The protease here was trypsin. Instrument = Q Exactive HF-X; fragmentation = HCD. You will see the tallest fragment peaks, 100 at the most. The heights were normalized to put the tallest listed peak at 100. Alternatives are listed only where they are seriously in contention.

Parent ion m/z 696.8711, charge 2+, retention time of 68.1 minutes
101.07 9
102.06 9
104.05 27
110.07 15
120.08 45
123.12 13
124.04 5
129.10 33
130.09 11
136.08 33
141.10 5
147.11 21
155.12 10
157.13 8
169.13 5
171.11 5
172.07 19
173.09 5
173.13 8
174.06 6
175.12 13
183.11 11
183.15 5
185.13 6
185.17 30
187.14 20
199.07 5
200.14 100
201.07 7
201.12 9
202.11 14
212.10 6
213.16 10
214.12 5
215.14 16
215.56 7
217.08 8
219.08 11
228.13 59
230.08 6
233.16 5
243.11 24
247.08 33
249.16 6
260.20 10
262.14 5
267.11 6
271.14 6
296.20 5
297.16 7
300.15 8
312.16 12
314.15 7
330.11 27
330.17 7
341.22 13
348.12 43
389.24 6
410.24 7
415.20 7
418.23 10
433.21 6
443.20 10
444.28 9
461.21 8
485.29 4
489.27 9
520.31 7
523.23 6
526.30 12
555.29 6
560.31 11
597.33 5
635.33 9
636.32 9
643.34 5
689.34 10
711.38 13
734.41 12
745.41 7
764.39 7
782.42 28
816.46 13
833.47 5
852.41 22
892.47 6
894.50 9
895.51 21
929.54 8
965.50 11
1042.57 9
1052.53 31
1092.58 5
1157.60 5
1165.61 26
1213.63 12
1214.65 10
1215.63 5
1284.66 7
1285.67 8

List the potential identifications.
NIISLYEAAGVDK (secure, 99%)

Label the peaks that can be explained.
immonium E = 102.06, y1-H2O = 129.10, y1-NH3 = 130.09, immonium Y = 136.08, y1 = 147.11, a2 = 200.14, b2 = 228.13, y2 = 262.14, b3 = 341.22, b4-H2O = 410.24, y4 = 418.23, y5 = 489.27, y6 = 560.31, y7 = 689.34, y8 = 852.41, y9 = 965.50, y10 = 1052.53, y11 = 1165.61

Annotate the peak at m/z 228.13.
m/z 228.13 represents b2, namely the first 2 residues (NI), charge 1+.

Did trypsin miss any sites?
Count: 0.

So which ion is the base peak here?
m/z 200.14 is a2: the first 2 residues (NI), charge 1+, minus CO.

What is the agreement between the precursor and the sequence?
From the calculated m/z, 696.8721, an error of -1.4 ppm follows.